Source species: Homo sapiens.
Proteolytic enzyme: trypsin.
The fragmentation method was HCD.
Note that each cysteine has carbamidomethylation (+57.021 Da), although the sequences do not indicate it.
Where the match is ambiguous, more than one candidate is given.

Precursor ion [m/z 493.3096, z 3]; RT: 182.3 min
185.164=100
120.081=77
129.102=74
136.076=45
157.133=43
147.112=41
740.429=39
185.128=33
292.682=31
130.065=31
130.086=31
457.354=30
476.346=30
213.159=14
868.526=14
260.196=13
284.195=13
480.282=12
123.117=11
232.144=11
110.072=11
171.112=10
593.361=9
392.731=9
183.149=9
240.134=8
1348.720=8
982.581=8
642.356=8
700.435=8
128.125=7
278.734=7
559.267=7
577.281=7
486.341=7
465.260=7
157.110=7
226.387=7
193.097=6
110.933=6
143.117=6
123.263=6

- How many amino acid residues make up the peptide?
  Its length is 13 residues.

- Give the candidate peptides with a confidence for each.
  LVALVNKFIGYLK
Confidence: 99%
Lower-ranked matches: none in contention

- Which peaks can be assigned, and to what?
  * 185.164 = a2
* 120.081 = immonium F
* 129.102 = y1-H2O
* 136.076 = immonium Y
* 157.133 = int AL-CO
* 147.112 = y1
* 740.429 = y6
* 185.128 = int AL
* 130.086 = y1-NH3
* 213.159 = b2
* 868.526 = y7
* 260.196 = y2
* 284.195 = b3
* 480.282 = y4
* 171.112 = int VA
* 593.361 = y5
* 982.581 = y8
* 143.117 = int VA-CO

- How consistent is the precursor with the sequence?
  Theoretical m/z = 493.3096, thus error = +0.1 ppm.

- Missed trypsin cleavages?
  1, after K7.

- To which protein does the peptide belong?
  GTPase-activating protein and VPS9 domain-containing protein 1 (GAPVD1, Q14C86), residues 258 to 270.